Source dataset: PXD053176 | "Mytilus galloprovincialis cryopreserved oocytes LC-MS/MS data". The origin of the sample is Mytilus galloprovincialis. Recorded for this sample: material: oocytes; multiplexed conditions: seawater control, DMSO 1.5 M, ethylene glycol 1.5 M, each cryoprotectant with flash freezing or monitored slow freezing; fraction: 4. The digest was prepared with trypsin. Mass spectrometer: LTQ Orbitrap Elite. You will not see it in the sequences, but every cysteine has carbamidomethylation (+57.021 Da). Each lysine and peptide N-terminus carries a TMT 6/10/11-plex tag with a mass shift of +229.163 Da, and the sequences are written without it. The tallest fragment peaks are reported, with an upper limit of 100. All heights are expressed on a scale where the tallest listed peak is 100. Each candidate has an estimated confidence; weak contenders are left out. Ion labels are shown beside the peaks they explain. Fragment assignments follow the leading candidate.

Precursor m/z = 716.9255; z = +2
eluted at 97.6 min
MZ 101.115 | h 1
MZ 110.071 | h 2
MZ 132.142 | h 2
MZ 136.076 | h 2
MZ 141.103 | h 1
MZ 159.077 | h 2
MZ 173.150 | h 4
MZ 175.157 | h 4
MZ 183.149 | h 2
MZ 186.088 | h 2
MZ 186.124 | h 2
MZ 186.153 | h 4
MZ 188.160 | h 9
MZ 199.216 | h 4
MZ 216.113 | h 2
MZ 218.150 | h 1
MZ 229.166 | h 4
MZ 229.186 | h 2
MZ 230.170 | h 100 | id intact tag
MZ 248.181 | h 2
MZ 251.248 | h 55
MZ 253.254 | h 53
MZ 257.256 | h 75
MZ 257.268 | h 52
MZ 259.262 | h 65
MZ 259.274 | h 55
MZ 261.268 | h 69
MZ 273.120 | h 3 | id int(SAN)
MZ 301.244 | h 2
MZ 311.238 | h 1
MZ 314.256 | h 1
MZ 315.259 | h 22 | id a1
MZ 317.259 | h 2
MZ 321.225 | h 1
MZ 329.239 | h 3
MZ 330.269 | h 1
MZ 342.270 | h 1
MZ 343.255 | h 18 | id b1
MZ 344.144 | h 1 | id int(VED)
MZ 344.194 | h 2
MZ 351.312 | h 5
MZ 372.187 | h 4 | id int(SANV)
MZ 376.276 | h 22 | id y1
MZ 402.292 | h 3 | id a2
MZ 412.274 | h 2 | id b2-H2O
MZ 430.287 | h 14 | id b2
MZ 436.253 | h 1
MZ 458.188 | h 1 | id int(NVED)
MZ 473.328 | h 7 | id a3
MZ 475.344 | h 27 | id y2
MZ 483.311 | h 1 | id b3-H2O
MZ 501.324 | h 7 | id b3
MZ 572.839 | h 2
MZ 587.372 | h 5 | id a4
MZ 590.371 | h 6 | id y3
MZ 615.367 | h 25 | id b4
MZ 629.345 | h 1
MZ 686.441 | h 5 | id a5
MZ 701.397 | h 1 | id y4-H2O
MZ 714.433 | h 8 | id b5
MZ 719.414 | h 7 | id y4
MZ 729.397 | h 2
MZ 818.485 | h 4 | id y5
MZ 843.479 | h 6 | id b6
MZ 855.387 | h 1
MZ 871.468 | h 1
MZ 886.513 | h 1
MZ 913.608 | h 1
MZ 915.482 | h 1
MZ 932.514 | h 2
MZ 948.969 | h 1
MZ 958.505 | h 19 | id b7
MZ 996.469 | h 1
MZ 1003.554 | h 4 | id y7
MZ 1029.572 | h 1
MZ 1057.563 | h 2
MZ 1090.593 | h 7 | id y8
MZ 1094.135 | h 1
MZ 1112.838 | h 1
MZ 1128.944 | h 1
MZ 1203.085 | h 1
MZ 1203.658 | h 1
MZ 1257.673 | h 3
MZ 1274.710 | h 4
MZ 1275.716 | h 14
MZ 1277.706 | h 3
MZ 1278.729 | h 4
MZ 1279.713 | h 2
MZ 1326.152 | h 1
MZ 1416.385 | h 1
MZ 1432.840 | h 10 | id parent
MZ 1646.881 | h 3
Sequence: ISANVEDVK
Reliability: 99%
Mods: only the fixed ones; Molecular formula: C57[13C]8H111N13[15N]2O20; Share of listed intensity explained: 38%; Cleavages seen: 8 of 8; Protein match: Syntaxin 1A (MGAL_10B004817, A0A8B6G7U4); Organism: Mytilus galloprovincialis; Residues whose order the peaks leave open: none